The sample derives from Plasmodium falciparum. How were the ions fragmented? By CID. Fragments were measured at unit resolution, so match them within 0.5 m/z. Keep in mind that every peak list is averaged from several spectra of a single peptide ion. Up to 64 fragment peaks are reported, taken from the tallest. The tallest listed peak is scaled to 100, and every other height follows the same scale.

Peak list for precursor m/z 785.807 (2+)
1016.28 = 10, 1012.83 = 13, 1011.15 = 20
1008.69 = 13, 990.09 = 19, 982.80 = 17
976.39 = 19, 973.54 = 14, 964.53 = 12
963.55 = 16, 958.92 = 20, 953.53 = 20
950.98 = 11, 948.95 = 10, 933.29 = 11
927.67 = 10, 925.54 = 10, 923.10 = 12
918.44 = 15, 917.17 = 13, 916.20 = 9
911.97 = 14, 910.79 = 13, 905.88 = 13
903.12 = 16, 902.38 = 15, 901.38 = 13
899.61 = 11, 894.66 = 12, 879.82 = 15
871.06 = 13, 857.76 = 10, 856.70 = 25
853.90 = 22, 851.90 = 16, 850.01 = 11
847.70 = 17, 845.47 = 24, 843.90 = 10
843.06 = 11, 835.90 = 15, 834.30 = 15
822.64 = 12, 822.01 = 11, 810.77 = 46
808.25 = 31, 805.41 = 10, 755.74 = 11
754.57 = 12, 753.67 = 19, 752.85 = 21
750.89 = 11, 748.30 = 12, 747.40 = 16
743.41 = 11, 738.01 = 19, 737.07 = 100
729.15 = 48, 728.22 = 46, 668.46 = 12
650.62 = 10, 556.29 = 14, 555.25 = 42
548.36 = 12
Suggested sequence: DGNFS(ph)GNMIGGMYK
Estimated probability: 0.90
Chemical formula: C63H96N17O24PS2; Theoretical neutral mass: 1569.5993 Da; Bonds covered: 3 of 13; Residues whose order the peaks leave open: G2-M8, G10-K14
Peaks accounted for:
| m/z | ion |
|---|---|
| 555.25 | y5 |
| 668.46 | y6 |
| 728.22 | y13++ |
| 1016.28 | b9 |
| 918.44 | b9-H3PO4 |
| 737.07 | precursor-H3PO4++ |
| 556.29 | y5 isotope |